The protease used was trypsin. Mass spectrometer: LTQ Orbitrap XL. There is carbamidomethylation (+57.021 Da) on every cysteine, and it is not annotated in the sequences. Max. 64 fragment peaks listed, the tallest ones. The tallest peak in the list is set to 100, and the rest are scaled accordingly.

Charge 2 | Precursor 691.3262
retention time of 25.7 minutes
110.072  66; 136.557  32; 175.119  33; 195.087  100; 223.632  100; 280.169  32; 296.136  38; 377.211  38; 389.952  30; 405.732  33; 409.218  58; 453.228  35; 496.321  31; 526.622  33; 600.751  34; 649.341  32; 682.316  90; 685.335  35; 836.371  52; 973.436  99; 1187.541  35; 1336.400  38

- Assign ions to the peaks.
  110.072  immonium H
175.119  y1
195.087  b2
296.136  b3
377.211  y3
409.218  b4
682.316  parent-H2O++
836.371  y8
973.436  y9

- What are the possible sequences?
  HGTIHGQ[+0.9840]TGDTTR
Reliability: fairly confident, 90%

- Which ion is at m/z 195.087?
  Identity of m/z 195.087: b2 - the first 2 residues (HG), charge 1+.

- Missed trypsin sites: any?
  Zero missed sites.

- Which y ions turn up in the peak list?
  y1, y3, y8 and y9.